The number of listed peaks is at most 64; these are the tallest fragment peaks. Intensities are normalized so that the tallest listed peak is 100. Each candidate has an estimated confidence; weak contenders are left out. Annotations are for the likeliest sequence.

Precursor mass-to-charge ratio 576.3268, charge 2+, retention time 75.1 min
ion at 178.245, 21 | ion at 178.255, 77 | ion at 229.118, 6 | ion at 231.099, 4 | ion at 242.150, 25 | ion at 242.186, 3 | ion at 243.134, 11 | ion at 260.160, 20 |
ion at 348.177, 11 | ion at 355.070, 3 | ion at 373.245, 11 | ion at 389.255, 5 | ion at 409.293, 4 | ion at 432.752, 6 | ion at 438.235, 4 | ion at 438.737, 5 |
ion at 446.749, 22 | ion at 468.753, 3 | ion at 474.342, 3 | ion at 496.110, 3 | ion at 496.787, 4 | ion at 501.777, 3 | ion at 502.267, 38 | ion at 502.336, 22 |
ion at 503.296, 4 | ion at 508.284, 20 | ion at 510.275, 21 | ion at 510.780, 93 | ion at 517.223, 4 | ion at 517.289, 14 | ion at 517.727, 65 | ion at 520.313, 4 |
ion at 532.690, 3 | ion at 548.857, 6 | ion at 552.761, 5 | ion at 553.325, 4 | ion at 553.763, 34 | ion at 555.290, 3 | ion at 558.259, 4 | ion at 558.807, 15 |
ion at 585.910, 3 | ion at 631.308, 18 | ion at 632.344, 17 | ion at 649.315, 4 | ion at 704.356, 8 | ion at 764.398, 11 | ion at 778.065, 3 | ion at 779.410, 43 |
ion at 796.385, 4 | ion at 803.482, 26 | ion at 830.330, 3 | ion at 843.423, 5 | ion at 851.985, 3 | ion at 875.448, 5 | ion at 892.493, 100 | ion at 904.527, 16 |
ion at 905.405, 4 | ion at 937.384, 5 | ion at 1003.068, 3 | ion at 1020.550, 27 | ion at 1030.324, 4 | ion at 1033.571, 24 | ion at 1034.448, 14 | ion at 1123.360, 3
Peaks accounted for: 260.160 is y2 +QL, 373.245 is y3 +I, 520.313 is y4 +F, 242.186 is b2 +KL, 389.255 is b3 +F, 503.296 is b4 +N, 632.344 is b5 +E, 779.410 is b6 +F, 892.493 is b7 +I, 446.749 is b7^2+, 1020.550 is b8 +Q, 510.780 is b8^2+, 242.150 is y2-H2O, 243.134 is y2-NH3, 438.235 is b7-NH3^2+, 501.777 is b8-H2O^2+, 502.267 is b8-NH3^2+
Call: KLFNEFIQL 99%
Precursor mass error: +0.3 ppm
Matched intensity: 45%
Cleavages seen: 7 of 8
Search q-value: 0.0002
Source protein: WD repeat-containing protein 3 (WDR3, Q9UNX4)
Species: Homo sapiens

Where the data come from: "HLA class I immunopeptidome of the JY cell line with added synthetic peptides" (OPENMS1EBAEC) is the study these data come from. Taxonomy: Homo sapiens. Conditions of this sample: strain: JY cell line. Digestion enzyme: none used. These are CID spectra.